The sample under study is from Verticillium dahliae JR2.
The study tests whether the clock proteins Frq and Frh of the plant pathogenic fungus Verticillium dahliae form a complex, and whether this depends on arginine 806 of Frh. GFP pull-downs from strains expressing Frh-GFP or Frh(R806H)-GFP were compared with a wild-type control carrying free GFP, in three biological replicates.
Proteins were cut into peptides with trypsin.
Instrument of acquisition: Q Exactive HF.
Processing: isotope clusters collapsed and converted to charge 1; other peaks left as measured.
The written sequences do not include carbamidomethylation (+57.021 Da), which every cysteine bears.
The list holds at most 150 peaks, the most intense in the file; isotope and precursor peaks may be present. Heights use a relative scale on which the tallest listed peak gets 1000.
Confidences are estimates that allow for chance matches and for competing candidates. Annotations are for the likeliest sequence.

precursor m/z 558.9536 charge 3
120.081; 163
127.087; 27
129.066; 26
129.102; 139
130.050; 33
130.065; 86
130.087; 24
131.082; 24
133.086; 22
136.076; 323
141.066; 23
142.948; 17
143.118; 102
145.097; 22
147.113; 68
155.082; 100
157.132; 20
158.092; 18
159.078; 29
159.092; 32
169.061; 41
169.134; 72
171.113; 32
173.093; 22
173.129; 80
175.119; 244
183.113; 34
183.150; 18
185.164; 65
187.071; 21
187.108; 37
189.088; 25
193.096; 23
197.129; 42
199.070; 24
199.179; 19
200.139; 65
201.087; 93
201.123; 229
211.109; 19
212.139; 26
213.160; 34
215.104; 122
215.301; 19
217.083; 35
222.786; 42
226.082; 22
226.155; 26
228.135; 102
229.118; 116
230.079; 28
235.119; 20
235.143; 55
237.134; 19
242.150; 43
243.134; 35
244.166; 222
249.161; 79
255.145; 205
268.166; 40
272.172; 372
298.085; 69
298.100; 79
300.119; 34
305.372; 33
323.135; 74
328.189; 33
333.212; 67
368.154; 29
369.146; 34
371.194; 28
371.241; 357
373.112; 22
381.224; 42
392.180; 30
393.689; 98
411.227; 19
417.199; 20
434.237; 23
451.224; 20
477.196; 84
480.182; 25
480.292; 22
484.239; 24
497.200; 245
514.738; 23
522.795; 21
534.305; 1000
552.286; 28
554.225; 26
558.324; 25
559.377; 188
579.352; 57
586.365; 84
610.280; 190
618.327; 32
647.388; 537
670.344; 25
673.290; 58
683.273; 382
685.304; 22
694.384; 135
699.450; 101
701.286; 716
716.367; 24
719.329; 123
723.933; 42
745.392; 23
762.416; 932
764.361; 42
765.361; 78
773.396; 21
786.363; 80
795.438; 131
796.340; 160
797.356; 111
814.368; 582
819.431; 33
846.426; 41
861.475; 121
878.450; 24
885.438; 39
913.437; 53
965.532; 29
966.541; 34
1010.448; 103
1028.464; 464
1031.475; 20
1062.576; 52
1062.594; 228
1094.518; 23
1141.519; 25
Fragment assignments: {"175.119": "y1 +R", "272.172": "y2 +P", "371.241": "y3 +V", "534.305": "y4 +Y", "647.388": "y5 +L", "762.416": "y6 +D", "701.286": "b6", "814.368": "b7 +I", "913.437": "b8 +V", "1028.464": "b9 +D", "514.738": "b9++", "158.092": "y1-NH3", "255.145": "y2-NH3", "745.392": "y6-NH3", "226.082": "b2-H2O", "683.273": "b6-H2O", "1010.448": "b9-H2O", "673.290": "a6", "885.438": "a8", "159.078": "int. GE-CO", "169.061": "int. GE-H2O", "169.134": "int. VP-CO", "185.164": "int. IV-CO", "187.071": "int. GE", "187.108": "int. VD-CO", "197.129": "int. VP", "201.123": "int. DL-CO", "213.160": "int. IV", "215.104": "int. VD", "229.118": "int. DL", "230.079": "int. ND", "243.134": "int. EI", "328.189": "int. IVD", "392.180": "int. DLY", "136.076": "immonium Y"}
Best match: ENDRGEIVDLYVPR
Posterior probability: 99%
Elemental formula: C72H115N21O25
Calculated monoisotopic mass: 1673.8373 Da
Mass error: +1.0 ppm
Share of listed intensity explained: 57%
Protein: 40S ribosomal protein S21 (BJF96_g9534, A0A2J8BQT4)
Position in protein: 2-15